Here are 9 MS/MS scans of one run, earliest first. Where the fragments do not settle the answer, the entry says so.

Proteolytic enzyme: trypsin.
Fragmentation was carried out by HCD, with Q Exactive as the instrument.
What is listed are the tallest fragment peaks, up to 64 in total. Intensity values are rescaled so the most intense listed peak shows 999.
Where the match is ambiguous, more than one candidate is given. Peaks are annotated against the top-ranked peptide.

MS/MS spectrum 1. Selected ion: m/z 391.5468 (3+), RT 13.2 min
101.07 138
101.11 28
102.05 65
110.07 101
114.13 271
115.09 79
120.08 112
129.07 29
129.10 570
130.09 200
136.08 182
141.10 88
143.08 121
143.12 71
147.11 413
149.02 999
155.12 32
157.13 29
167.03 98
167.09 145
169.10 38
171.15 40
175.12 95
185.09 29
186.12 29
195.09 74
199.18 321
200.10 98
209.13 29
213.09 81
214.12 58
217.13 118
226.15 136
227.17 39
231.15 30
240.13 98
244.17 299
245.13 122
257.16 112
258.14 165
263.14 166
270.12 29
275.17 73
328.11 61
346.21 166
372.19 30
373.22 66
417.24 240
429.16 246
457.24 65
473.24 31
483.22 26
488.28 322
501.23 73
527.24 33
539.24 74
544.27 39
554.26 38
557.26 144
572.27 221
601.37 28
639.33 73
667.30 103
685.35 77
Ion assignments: {"101.07": "Imm-Q", "101.11": "Imm-K", "102.05": "Imm-E", "120.08": "b2-H2O++", "129.10": "y1-H2O", "130.09": "y1-NH3", "147.11": "y1", "186.12": "b1", "209.13": "y4++", "214.12": "int. AAA", "240.13": "b2-NH3", "257.16": "b2", "258.14": "y2-NH3", "275.17": "y2", "346.21": "y3", "372.19": "b3", "417.24": "y4", "483.22": "b4-H2O", "488.28": "y5", "501.23": "b4", "544.27": "a5", "554.26": "b5-H2O", "572.27": "b5", "601.37": "y6", "685.35": "b6"}
Top hit: (cam)-KADEALAAAQK
Conf.: 85%
Modified residues: carbamidomethylation on the N-terminus
Calculated monoisotopic mass: 1171.6197 Da

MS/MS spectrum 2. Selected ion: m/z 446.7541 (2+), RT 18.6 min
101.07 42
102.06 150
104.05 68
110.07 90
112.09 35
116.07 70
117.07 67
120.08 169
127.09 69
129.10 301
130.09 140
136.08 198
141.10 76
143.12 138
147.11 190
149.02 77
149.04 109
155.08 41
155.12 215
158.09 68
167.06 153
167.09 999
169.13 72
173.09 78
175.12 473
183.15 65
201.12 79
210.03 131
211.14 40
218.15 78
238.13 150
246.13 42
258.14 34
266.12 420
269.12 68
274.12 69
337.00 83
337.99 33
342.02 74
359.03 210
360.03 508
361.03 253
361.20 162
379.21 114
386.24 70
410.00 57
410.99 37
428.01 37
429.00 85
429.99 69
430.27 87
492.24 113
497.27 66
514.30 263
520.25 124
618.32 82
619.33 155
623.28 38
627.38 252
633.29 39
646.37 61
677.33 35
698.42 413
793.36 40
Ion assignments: {"102.06": "Imm-E", "110.07": "Imm-H", "112.09": "Imm-R-NH3", "158.09": "y1-NH3", "167.09": "a1", "175.12": "y1", "238.13": "a2", "266.12": "b2", "361.20": "b3-H2O", "379.21": "b3", "497.27": "y4-NH3", "514.30": "y4", "627.38": "y5", "698.42": "y6"}
Top hit: H(cam)AIPIER
Conf.: 75%
Alternative assignments: (cam)-HAIPIER (15%)
The doubt is over which residue is modified.

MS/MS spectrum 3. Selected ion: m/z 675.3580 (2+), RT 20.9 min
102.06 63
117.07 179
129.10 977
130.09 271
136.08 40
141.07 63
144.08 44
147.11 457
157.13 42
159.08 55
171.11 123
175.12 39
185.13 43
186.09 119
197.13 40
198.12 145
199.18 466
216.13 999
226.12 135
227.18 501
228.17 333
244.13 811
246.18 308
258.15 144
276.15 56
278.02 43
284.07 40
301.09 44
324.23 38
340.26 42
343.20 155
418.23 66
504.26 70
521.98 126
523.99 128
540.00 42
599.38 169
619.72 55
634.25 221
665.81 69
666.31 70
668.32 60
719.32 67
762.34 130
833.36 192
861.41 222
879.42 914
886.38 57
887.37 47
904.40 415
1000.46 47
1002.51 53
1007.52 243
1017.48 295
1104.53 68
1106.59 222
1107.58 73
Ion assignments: {"117.07": "a1", "129.10": "y1-H2O", "130.09": "y1-NH3", "136.08": "Imm-Y", "147.11": "y1", "216.13": "a2", "226.12": "b2-H2O", "228.17": "y2-H2O", "244.13": "b2", "246.18": "y2", "343.20": "b3", "418.23": "y4", "504.26": "y9++", "634.25": "int. PNSYGD", "668.32": "y6", "861.41": "y8-H2O", "879.42": "y8", "1007.52": "y9", "1104.53": "b10", "1106.59": "y10"}
Top hit: (cam)-SVVKPNSYGDVK
Conf.: 75%

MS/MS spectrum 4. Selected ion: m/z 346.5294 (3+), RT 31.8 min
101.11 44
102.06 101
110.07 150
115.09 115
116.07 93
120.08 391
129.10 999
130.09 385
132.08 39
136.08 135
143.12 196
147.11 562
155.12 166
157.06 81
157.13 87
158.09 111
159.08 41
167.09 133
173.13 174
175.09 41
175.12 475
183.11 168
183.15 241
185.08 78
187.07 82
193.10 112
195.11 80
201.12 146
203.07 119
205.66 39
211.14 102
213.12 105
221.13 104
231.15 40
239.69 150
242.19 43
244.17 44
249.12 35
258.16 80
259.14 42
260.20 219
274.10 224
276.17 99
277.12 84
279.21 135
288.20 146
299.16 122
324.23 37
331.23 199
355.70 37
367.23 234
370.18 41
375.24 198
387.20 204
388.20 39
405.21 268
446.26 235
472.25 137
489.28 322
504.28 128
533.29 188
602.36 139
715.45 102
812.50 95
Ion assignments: {"101.11": "a1", "102.06": "Imm-E", "120.08": "Imm-F", "129.10": "y1-H2O", "130.09": "y1-NH3", "147.11": "y1", "242.19": "y2-H2O", "258.16": "b2-H2O", "259.14": "b2-NH3", "260.20": "y2", "274.10": "int. SDA", "276.17": "b2", "331.23": "y3", "387.20": "b3-H2O", "405.21": "b3", "446.26": "y4", "504.28": "b4", "533.29": "y5"}
Top hit: KFEVSDAIK at M+1
Conf.: 99%
Modified residues: none
Calculated monoisotopic mass: 1035.5601 Da

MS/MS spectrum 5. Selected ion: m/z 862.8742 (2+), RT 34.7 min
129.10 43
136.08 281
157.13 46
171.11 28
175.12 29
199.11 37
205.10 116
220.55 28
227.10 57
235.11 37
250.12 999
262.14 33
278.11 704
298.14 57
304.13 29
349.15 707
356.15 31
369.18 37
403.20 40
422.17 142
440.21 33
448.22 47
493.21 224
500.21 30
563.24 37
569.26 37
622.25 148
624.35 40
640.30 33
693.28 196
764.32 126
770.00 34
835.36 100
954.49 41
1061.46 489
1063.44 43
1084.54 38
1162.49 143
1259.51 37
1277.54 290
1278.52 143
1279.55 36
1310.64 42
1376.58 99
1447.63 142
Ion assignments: {"129.10": "y1-H2O", "136.08": "Imm-Y", "171.11": "int. AV", "199.11": "int. TP", "227.10": "int. PE", "235.11": "int. YA", "250.12": "a2", "262.14": "y2", "278.11": "b2", "298.14": "int. PEA", "349.15": "b3", "369.18": "int. PEAA", "422.17": "y3", "440.21": "int. PEAAA", "448.22": "b4", "493.21": "y4", "563.24": "b5", "569.26": "int. PEAAAE", "622.25": "y5", "693.28": "y6", "764.32": "y7", "835.36": "y8", "1061.46": "y10", "1162.49": "y11", "1259.51": "y12-H2O", "1277.54": "y12", "1447.63": "y14"}
Top hit: (cam)-GYAVDTPEAAAEAC(cam)DK
Conf.: 65%

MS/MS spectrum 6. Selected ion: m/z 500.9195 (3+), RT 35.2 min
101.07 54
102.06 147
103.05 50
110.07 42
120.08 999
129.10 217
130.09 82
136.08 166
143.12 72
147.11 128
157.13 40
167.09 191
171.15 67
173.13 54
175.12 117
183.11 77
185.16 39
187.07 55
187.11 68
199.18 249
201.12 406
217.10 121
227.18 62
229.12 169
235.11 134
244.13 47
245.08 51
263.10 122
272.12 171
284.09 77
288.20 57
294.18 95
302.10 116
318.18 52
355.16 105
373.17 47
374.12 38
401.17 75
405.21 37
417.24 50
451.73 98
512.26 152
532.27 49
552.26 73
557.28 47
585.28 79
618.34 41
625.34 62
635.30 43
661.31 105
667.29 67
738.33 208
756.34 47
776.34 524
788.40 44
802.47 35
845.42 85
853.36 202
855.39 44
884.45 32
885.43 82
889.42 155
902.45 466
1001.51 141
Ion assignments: {"102.06": "Imm-E", "110.07": "Imm-H", "129.10": "y1-H2O", "130.09": "y1-NH3", "136.08": "Imm-Y", "147.11": "y1", "201.12": "a2", "229.12": "b2", "244.13": "y2-NH3", "272.12": "int. GDV", "284.09": "int. EGD-H2O", "302.10": "int. EGD", "318.18": "y3", "373.17": "a4", "401.17": "b4", "451.73": "y8++", "512.26": "y4", "625.34": "y5", "788.40": "y6", "845.42": "y7", "902.45": "y8", "1001.51": "y9"}
Top hit: VEGDVVGGYLH(cam)GNK
Conf.: 75%

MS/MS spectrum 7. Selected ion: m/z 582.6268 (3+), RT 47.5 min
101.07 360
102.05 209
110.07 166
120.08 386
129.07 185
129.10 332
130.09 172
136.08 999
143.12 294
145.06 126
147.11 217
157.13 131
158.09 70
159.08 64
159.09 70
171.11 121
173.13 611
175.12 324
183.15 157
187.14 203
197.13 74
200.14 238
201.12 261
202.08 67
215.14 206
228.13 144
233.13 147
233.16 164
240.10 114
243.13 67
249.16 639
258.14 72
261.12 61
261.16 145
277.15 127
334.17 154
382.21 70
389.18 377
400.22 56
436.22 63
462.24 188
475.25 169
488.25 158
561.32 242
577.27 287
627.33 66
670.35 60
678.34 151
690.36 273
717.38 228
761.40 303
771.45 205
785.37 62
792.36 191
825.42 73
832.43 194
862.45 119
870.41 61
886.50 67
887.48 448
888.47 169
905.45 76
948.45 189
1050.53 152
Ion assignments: {"101.07": "a2", "102.05": "Imm-E", "129.07": "b2", "158.09": "a3", "159.09": "Imm-W", "175.12": "y1", "382.21": "b5-H2O", "400.22": "b5", "462.24": "y3", "577.27": "y4", "690.36": "y5", "761.40": "y6", "785.37": "b8", "832.43": "y7"}
Top hit: GAGTLEQQQAAIDTWR at M+1
Conf.: 99%
Modified residues: none
Calculated monoisotopic mass: 1743.8540 Da

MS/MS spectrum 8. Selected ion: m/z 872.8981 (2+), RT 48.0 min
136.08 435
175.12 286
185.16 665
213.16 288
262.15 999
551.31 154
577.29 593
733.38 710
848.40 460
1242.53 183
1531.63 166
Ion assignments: {"175.12": "y1", "185.16": "a2", "213.16": "b2", "262.15": "y2", "577.29": "y5", "733.38": "y7", "848.40": "y8", "1242.53": "y11", "1531.63": "y14"}
Top hit: VLSSDC(cam)SFDGVSIDSR at M+1
Conf.: 90%
Modified residues: carbamidomethylation on C6
Calculated monoisotopic mass: 1742.7781 Da

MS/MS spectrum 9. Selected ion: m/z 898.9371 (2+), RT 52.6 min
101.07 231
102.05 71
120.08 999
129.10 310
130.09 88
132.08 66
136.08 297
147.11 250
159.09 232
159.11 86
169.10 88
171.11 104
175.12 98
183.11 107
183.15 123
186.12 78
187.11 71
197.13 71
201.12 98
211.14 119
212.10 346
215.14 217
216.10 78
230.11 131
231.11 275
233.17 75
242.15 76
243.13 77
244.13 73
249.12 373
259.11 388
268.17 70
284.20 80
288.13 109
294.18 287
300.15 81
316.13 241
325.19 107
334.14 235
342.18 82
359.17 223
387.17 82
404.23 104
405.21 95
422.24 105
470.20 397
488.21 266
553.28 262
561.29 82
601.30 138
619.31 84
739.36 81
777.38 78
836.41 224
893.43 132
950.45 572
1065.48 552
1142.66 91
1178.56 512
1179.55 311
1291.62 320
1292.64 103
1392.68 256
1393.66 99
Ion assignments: {"101.07": "Imm-Q", "102.05": "a1", "120.08": "Imm-F", "129.10": "y1-H2O", "130.09": "y1-NH3", "147.11": "y1", "159.09": "Imm-W", "197.13": "int. TL-H2O", "212.10": "int. GGP", "215.14": "int. TL", "230.11": "int. GAT", "249.12": "a2", "259.11": "b2-H2O", "294.18": "y2", "316.13": "b3-H2O", "334.14": "b3", "387.17": "b4-H2O", "404.23": "y3-H2O", "405.21": "y3-NH3", "422.24": "y3", "488.21": "b5-H2O", "553.28": "y4", "601.30": "b6-H2O", "619.31": "b6", "739.36": "y5", "836.41": "y6", "893.43": "y7", "950.45": "y8", "1065.48": "y9", "1178.56": "y10"}
Top hit: EFGATLLDGGPWMQFK
Conf.: 99%
Modified residues: none
Calculated monoisotopic mass: 1795.8603 Da